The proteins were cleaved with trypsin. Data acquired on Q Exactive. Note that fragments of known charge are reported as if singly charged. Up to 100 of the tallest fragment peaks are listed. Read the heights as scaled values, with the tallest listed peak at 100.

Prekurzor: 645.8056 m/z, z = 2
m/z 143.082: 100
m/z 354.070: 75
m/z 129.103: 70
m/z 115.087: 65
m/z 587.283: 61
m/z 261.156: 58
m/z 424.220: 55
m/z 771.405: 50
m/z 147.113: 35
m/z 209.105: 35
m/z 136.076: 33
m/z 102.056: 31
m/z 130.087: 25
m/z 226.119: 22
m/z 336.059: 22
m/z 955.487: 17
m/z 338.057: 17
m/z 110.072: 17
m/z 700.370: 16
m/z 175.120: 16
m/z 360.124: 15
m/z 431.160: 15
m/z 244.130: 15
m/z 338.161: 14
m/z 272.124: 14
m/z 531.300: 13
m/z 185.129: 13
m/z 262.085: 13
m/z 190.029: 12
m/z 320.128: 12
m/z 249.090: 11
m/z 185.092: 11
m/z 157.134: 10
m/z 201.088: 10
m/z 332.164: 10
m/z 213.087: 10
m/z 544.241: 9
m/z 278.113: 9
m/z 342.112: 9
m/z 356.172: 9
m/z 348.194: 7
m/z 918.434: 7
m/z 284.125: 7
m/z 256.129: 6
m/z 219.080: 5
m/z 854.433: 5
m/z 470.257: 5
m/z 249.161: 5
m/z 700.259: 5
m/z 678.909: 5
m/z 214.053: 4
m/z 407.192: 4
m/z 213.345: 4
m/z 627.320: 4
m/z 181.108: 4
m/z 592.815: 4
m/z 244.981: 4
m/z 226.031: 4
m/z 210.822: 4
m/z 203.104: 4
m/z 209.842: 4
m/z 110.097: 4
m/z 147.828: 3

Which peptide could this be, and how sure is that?
AAETM[Oxidation]ALYYNK
Confidence: high, 99%

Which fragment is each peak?
102.056	immonium E
115.087	a2
129.103	y1-H2O
130.087	y1-NH3
136.076	immonium Y
143.082	b2
147.113	y1
157.134	internal AL-CO
185.129	internal AL
201.088	internal AE
219.080	internal M[Oxidation]A
244.130	a3
249.090	internal TM[Oxidation]
261.156	y2
272.124	b3
278.113	internal YN
320.128	internal TM[Oxidation]A
332.164	internal M[Oxidation]AL
348.194	internal ALY
407.192	y3-NH3
424.220	y3
587.283	y4
700.370	y5
771.405	y6
918.434	y7
955.487	y8-CH4SO

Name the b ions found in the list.
b2 and b3.

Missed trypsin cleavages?
Zero.

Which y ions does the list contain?
y1, y2, y3, y4, y5, y6 and y7.